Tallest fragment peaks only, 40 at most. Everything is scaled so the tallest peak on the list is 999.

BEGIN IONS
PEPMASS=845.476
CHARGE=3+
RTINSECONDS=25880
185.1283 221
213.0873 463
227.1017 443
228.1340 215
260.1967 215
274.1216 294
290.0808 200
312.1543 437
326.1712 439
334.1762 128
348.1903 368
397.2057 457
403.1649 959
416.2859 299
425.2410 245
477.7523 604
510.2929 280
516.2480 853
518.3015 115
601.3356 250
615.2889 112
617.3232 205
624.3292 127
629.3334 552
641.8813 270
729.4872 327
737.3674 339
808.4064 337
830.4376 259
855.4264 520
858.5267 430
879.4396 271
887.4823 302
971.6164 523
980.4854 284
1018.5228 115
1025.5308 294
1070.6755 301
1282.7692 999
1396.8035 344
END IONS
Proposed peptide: IC[Carbamidomethyl]ELLPEVAINPDVIESLIGVLK (confident, 99%)
Elemental formula: C115H196N26O35S
Calculated mass: 2533.4077 Da
Share of listed intensity explained: 75%
Cleavages seen: 14 of 22
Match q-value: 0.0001
Residues whose order the peaks leave open: I1-C2, P6-E7, V8-A9, P12-D13, S17-I19, G20-V21, L22-K23
Peak assignments: 185.13 (int AI) | 213.09 (int PD) | 227.10 (int PE) | 228.13 (int IN) | 260.20 (y2+) | 274.12 (b2+) | 290.08 (int C[Carbamidomethyl]E) | 312.15 (int PDV) | 326.17 (int PEV) | 397.21 (int PEVA) | 403.16 (b3+) | 416.29 (y4+) | 425.24 (int PDVI) | 510.29 (int PEVAI) | 516.25 (b4+) | 601.34 (a5+) | 629.33 (b5+) | 641.88 (y12++) | 729.49 (y7+) | 855.43 (b7+) | 858.53 (y8+) | 971.62 (y9+) | 1025.53 (b9+) | 1070.68 (y10+) | 1282.77 (y12+) | 1396.80 (y13+)

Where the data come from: The specimen is from Trichoplax sp. H2. Sample details: material: whole animals. Proteins were cut into peptides with trypsin. MS instrument: Q Exactive | fragmentation: HCD.